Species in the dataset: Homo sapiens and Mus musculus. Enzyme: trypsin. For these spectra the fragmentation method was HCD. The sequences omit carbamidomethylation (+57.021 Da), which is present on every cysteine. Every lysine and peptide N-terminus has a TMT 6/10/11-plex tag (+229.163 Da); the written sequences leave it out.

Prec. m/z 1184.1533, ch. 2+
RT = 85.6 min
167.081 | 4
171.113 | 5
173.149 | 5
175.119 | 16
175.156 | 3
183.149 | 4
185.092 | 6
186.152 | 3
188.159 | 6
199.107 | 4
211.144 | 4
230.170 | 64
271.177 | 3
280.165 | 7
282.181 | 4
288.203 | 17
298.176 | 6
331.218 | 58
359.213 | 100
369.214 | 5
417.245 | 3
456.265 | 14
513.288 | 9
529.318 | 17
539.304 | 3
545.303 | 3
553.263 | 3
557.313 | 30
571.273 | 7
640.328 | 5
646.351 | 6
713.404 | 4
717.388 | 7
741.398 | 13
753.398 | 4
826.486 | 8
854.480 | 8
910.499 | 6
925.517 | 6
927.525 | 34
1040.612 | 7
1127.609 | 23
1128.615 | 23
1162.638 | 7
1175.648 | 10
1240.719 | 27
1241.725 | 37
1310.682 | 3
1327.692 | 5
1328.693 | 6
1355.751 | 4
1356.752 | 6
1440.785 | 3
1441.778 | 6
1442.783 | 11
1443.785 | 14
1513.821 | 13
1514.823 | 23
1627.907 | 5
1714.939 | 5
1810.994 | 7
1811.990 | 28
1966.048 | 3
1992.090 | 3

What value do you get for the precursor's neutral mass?
Result 2366.292 Da; calc: (m/z − 1.00728) × 2.

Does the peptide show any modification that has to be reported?
No, none to report.

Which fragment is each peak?
175.12 y1, 288.20 y2, 417.25 y3, 545.30 y4, 646.35 y5, 717.39 y6, 927.53 y8, 1040.61 y9, 1240.72 y11, 1355.75 y12, 1442.78 y13, 1513.82 y14, 1810.99 y17, 359.21 b1, 456.27 b2, 557.31 b3, 741.40 b5, 854.48 b6, 925.52 b7, 1327.69 b11, 1440.79 b12, 271.18 y2-NH3, 910.50 y8-NH3, 539.30 b3-H2O, 331.22 a1, 529.32 a3, 713.40 a5, 826.49 a6, 167.08 int PS-H2O, 171.11 int PT-CO, 183.15 int LP-CO, 185.09 int PS, 199.11 int PT, 211.14 int LP, 280.17 int PSI-H2O, 282.18 int PIA, 298.18 int PSI, 369.21 int PSIA, 571.27 int PSIASD, 640.33 int PIATQE, 230.17 intact tag, 1241.73 y11 iso1, 1328.69 b11 iso1, 1356.75 y12 iso1, 1443.79 y13 iso1, 1514.82 y14 iso1

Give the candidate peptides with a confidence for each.
1. EPTPSIASDISLPIATQELR (firm)

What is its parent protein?
Extended synaptotagmin-2 (ESYT2, A0FGR8, Homo sapiens), residues 751 to 770 (shared; other genes: 1).